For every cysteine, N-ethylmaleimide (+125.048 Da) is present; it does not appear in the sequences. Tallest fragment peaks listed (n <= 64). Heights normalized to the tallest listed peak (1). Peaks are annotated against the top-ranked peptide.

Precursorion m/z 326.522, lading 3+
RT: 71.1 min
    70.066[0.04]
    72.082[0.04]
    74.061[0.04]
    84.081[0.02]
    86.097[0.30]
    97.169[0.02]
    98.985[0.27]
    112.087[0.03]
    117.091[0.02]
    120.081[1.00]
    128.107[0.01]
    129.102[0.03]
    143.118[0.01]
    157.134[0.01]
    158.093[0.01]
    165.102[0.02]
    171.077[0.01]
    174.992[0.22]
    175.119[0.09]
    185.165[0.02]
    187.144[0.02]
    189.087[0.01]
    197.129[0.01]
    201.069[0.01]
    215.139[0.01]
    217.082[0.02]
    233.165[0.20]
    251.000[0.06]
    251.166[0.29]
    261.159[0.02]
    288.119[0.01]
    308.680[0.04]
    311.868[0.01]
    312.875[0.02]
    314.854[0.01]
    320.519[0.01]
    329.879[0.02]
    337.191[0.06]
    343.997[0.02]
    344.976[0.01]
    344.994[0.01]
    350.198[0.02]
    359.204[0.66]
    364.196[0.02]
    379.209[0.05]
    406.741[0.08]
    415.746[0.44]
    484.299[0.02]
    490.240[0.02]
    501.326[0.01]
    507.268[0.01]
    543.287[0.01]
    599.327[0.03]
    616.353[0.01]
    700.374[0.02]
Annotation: 175.119 -> y1 +R; 501.326 -> y4 +AVR; 251.166 -> y4++; 616.353 -> y5 +D; 308.680 -> y5++; 359.204 -> y6++ +T; 415.746 -> y7++ +L; 261.159 -> b2 +FL; 158.093 -> y1-NH3; 484.299 -> y4-NH3; 599.327 -> y5-NH3; 700.374 -> y6-NH3; 350.198 -> y6-H2O++; 406.741 -> y7-H2O++; 233.165 -> a2; 320.519 -> precursor-H2O+++; 187.144 -> int. LT-CO; 189.087 -> int. TD-CO; 197.129 -> int. LT-H2O; 215.139 -> int. LT; 217.082 -> int. TD; 288.119 -> int. TDA; 72.082 -> immonium V; 74.061 -> immonium T; 86.097 -> immonium L/I; 112.087 -> immonium R-NH3; 120.081 -> immonium F
What it could be: {"FLTDAVRR": "almost certain, 99%"}
Modified residues: none; Theoretical neutral mass: 976.5454 Da; Bond coverage: 5 of 7; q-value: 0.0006; From protein: Symplekin (Sym, Q8MSU4); Protein's organism: Drosophila melanogaster; Precursor neutral mass: 976.544 Da

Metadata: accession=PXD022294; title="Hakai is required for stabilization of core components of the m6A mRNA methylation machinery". Source species: Drosophila melanogaster. The sample: strain: S2R+; material: cells; genotype: control knockdown (lacZ dsRNA). The protease used was trypsin. Instrument: Q Exactive Plus; fragmentation: HCD.